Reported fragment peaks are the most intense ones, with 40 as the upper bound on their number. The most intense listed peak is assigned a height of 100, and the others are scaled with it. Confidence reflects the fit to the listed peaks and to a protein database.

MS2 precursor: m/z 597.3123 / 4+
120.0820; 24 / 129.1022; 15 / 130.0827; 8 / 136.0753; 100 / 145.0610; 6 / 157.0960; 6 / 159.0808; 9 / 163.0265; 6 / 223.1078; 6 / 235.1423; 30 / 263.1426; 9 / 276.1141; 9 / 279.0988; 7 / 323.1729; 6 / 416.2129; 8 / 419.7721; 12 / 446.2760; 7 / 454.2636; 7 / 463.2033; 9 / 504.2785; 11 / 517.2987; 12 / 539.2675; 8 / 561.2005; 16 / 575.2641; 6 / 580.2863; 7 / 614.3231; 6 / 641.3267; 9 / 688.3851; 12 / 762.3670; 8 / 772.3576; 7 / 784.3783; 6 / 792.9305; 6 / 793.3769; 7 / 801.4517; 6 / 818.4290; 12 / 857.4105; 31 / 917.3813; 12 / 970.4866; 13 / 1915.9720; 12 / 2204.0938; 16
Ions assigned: [(129.10, "a2"), (157.10, "b2"), (688.39, "y6"), (784.38, "b17-H2O²⁺"), (793.38, "b17²⁺")]
Interpretation: VGLADKM(ox)SHISTGGGASLELLEGK, 60%; alternatively anything else, 40%

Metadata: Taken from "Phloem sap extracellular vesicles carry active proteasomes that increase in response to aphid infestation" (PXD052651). Organism: Cucumis melo var. momordica. The study characterises the proteome of extracellular vesicles isolated from melon phloem sap and asks how it changes in response to aphid infestation. Vesicle samples from aphid-infested and non-infested plants were analysed; each run holds two pooled samples, with two runs per condition. Phloem sap EVs purified, processed by automated SP3 on carboxylate magnetic beads, trypsin digested; nanoLC C18 60 min gradient on TripleTOF 6600plus, data-dependent acquisition. Recorded for this sample: material: phloem sap extracellular vesicles. The protease here was trypsin. MS/MS acquired on TripleTOF 5600.